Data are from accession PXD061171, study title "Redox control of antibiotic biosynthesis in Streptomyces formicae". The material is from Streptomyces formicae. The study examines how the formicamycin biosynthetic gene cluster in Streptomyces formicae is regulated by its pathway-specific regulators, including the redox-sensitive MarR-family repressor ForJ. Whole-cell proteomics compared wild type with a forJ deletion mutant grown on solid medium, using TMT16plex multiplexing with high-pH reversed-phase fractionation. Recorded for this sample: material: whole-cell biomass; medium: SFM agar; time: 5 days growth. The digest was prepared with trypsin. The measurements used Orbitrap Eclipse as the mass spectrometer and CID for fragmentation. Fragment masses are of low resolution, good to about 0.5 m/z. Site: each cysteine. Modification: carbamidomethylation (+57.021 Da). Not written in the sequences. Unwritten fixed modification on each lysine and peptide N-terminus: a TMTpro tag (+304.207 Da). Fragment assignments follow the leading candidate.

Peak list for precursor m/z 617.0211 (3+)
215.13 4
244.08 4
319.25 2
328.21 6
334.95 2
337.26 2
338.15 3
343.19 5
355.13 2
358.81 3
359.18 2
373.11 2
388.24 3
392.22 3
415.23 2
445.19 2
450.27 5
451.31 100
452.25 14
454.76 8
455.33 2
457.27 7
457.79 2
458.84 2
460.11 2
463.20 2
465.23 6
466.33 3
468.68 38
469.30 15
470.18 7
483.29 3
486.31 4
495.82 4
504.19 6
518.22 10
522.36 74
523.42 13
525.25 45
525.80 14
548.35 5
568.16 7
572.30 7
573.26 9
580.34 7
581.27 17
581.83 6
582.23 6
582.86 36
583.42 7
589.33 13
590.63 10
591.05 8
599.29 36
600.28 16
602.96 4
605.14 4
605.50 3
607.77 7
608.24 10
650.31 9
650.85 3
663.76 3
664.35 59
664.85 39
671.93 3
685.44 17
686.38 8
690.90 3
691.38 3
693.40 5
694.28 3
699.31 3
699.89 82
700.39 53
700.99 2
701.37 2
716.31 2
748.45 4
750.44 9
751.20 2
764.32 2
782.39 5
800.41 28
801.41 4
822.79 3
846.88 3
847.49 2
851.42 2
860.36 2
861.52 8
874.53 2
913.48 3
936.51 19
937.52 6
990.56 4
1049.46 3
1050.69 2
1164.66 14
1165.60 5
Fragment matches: y1 +K = 451.31, y2 +A = 522.36, y3 +Y = 685.44, y4 +D = 800.41, y5 +L = 913.48, y5²⁺ = 457.27, b2 +FQ = 580.34, b3 +L = 693.40, b4 +G = 750.44, b5 +W = 936.51, b5²⁺ = 468.68, b6²⁺ +L = 525.25, b7 +D = 1164.66, b7²⁺ = 582.86, b8²⁺ +Y = 664.35, y4-H2O = 782.39, b9²⁺ or y9²⁺ = 699.89, y2 iso1 = 523.42, y3 iso1 = 686.38, b3 iso1 = 694.28, y4 iso1 = 801.41, b5 iso1 = 937.52, b7 iso1 = 1165.60
Top hit: FQLGWLDYAK
Match confidence: secure, 99%
Formula: C77[13C]14H135N15[15N]4O21
Mass error: -0.9 ppm
Bond coverage: 8 of 9
Source protein: Putative secreted protease (KY5_3060c, A0A291Q939)
Protein's organism: Streptomyces formicae
Measured neutral mass: 1848.041 Da